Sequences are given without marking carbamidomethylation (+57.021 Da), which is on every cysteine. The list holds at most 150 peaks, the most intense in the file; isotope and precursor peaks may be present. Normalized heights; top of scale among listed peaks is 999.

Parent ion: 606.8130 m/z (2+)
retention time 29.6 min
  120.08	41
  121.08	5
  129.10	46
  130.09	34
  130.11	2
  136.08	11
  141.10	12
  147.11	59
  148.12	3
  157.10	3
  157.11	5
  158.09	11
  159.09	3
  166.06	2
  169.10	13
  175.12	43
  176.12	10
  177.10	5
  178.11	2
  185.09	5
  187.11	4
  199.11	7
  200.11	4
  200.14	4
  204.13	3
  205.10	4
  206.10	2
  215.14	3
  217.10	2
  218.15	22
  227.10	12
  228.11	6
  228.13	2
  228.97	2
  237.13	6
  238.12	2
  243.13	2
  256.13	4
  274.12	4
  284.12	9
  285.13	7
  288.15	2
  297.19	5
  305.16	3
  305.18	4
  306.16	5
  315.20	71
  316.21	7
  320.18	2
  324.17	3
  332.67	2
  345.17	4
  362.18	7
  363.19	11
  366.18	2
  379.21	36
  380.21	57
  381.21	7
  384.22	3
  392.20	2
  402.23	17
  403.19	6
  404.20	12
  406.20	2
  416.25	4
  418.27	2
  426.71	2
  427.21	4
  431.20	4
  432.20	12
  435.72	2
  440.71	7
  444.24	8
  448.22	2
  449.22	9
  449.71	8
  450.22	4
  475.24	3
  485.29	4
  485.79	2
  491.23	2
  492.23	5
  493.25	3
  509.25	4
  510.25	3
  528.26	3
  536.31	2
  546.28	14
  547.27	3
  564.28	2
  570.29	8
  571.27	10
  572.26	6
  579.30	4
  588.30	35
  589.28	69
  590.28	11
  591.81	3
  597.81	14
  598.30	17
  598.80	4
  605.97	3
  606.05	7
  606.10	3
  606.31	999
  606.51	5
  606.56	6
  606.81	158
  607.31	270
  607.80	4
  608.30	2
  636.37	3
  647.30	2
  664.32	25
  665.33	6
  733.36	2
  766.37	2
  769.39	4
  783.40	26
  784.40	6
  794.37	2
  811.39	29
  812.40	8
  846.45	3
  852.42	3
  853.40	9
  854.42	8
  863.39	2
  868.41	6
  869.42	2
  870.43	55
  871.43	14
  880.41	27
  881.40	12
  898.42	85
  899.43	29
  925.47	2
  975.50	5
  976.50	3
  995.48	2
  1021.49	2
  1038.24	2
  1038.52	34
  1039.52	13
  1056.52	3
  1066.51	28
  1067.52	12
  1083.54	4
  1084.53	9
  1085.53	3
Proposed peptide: RMGVYGFSPAK (0.99)
Molecular formula: C55H85N15O14S | Matched intensity: 35%
Matched peaks: 147.11 [y1] | 218.15 [y2] | 315.20 [y3] | 402.23 [y4] | 769.39 [y7] | 925.47 [y9] | 1056.52 [y10] | 288.15 [b2] | 345.17 [b3] | 444.24 [b4] | 664.32 [b6] | 332.67 [b6²⁺] | 811.39 [b7] | 406.20 [b7²⁺] | 898.42 [b8] | 449.71 [b8²⁺] | 995.48 [b9] | 1066.51 [b10] | 129.10 [y1-H2O] | 130.09 [y1-NH3] | 297.19 [y3-H2O] | 384.22 [y4-H2O] | 1038.52 [y10-H2O] | 427.21 [b4-NH3] | 647.30 [b6-NH3] | 794.37 [b7-NH3] | 880.41 [b8-H2O] | 881.40 [b8-NH3] | 440.71 [b8-H2O²⁺] | 416.25 [a4] | 783.40 [a7] | 870.43 [a8] | 597.81 [precursor-H2O²⁺] | 598.30 [precursor-NH3²⁺] | 606.81 [precursor²⁺] | 141.10 [int PA-CO] | 157.10 [int GV] | 169.10 [int PA] | 177.10 [int GF-CO] | 185.09 [int SP] | 205.10 [int GF] | 238.12 [int SPA-H2O] | 256.13 [int SPA] | 120.08 [Imm-F] | 136.08 [Imm-Y] | 121.08 [Imm-F M+1] | 130.11 [y1-H2O M+1] | 148.12 [y1 M+1] | 316.21 [y3 M+1] | 450.22 [b8²⁺ M+1] | 598.80 [precursor-NH3²⁺ M+1] | 665.33 [b6 M+1] | 784.40 [a7 M+1] | 812.40 [b7 M+1] | 871.43 [a8 M+1] | 899.43 [b8 M+1] | 1039.52 [y10-H2O M+1] | 1067.52 [b10 M+1]

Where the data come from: Conditions of this sample: organism: Metallosphaera javensis and Candidatus Micrarchaeota ARM-1; material: whole cells; treatment: co-culture with symbiont ARM-1. Enzyme used for proteolysis: trypsin. Acquisition details: instrument Orbitrap Exploris 480, fragmentation HCD.